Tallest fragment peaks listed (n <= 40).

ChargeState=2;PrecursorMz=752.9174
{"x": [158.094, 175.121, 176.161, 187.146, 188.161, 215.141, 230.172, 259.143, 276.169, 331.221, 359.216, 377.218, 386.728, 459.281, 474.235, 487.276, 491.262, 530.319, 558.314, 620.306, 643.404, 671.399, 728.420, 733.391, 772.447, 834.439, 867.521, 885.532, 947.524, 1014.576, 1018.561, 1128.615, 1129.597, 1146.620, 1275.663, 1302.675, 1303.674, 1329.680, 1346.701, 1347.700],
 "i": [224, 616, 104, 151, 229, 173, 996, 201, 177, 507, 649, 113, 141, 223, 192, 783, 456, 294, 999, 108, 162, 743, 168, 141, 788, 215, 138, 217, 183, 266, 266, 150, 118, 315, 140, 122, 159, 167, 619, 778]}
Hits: {"(tmt)-EQALTLENTTR": 0.99}
Modified residues: a TMT 6/10/11-plex tag on the N-terminus; Molecular formula: C60[13C]4H110N17[15N]O23; Precursor mass error: +7.1 ppm; Intensity explained: 80%; Protein match: Methyl-accepting chemotaxis sensory transducer (Dhaf_0686, B8FVW4); Residues: 163-173; Species: Desulfitobacterium hafniense; Precursor neutral mass: 1503.820 Da
Peak labels: {"b3": 558.31, "intact tag": 230.17, "b5": 772.45, "b2": 487.28, "b4": 671.40, "b1": 359.22, "y1": 175.12, "a1": 331.22, "y4": 491.26, "y10": 1146.62, "a3": 530.32, "b7": 1014.58, "y9": 1018.56, "y1-NH3": 158.09, "a2": 459.28, "b6": 885.53, "y7": 834.44, "y2-NH3": 259.14, "y4-NH3": 474.24, "y8": 947.52, "y2": 276.17, "LT internal": 215.14, "a4": 643.40, "LT-CO internal": 187.15, "b8": 1128.62, "y6": 733.39, "b6-H2O": 867.52, "y10-NH3": 1129.60, "y3": 377.22, "y5": 620.31}

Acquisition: Species of origin: Desulfitobacterium hafniense DCB-2. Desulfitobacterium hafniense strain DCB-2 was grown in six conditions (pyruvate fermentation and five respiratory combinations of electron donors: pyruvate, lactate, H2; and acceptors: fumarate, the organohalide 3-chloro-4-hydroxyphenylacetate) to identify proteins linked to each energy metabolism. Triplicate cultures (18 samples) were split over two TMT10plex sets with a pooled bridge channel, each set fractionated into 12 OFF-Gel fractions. The sample: strain: DCB-2; material: cells; extract: OFF-Gel peptide fraction; fraction: 02. Peptides were produced with trypsin as the protease. Fragment spectra were generated by HCD and measured on Orbitrap Fusion Lumos.